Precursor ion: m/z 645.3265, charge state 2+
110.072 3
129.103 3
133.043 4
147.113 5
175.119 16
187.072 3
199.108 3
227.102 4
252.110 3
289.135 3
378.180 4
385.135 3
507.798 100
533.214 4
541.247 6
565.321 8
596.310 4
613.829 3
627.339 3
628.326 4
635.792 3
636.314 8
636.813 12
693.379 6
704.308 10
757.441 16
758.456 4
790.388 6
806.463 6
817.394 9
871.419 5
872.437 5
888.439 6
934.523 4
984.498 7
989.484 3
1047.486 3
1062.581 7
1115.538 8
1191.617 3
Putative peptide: C(cam)DTRPQLLMR [99%]
Error: +0.3 ppm; Share of listed intensity explained: 55%; From protein: Integrin beta-2 (ITGB2, P05107); Residues: 62-71; Organism: Homo sapiens; Precursor neutral mass: 1288.638 Da; Order not shown by the fragments: C1-D2, T3-R4, P5-L7
Fragment assignments:
m/z 133.043: a1
m/z 175.119: y1
m/z 289.135: y2-NH3
m/z 507.798: y8++
m/z 533.214: b4
m/z 636.813: prec-NH3++
m/z 757.441: y6
m/z 871.419: b7
m/z 984.498: b8
m/z 1115.538: b9

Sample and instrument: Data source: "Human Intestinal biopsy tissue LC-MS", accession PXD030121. Sample: Homo sapiens. Sample details: material: colon biopsy tissue; clinical group: severe ulcerative colitis; treatment: none (no infliximab history). The proteins had been digested by trypsin. Precursors were fragmented using HCD; instrument: Orbitrap Exploris 480.